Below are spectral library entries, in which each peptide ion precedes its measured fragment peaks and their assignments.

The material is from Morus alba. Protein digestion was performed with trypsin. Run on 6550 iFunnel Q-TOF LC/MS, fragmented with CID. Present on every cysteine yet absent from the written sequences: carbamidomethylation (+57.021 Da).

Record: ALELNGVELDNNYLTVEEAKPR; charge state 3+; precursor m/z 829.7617
* peak 86.0944 229 [Imm-L/I]
* peak 127.0812 182
* peak 136.0739 174 [Imm-Y]
* peak 157.1311 792 [a2]
* peak 185.1279 999 [b2]
* peak 186.1251 107
* peak 200.1413 220
* peak 212.0665 173
* peak 228.1372 253
* peak 257.0835 118
* peak 272.1695 152 [y2]
* peak 299.1678 114
* peak 314.1715 934 [b3]
* peak 315.1810 111
* peak 338.2587 163
* peak 342.2018 138 [internal-VEL]
* peak 356.2304 145
* peak 367.1875 158
* peak 367.2225 108
* peak 401.2574 113
* peak 427.2468 251 [b4]
* peak 428.2588 111
* peak 432.2157 185
* peak 467.2568 144
* peak 567.2885 117
* peak 581.2894 202 [b6-NH3]
* peak 589.7881 117
* peak 597.6396 132
* peak 598.3367 119
* peak 607.2528 119
* peak 717.3807 178 [y12²⁺]
* peak 725.7021 238
* peak 729.3785 209 [y6]
* peak 730.3996 141
* peak 732.2845 171
* peak 738.6992 219
* peak 774.8844 146 [y13²⁺]
* peak 780.8895 261
* peak 800.0706 206
* peak 800.7361 200
* peak 806.0660 185
* peak 807.9025 229
* peak 808.5806 164
* peak 817.3860 132
* peak 818.4075 119
* peak 823.7646 130 [precursor-H2O³⁺]
* peak 824.4280 154
* peak 844.8893 143
* peak 886.9594 166 [y15-H2O²⁺]
* peak 895.9475 334 [y15²⁺]
* peak 929.5010 135 [y8]
* peak 945.4919 252 [y16²⁺]
* peak 945.9630 176
* peak 950.4250 139
* peak 956.4407 119
* peak 973.9883 334 [y17²⁺]
* peak 1014.5093 111
* peak 1021.4411 193
* peak 1022.9978 111
* peak 1031.0192 573 [y18²⁺]
* peak 1087.5568 453 [y19²⁺]
* peak 1126.4443 170
* peak 1152.0941 173 [y20²⁺]
* peak 1207.6429 154
Match confidence: very strong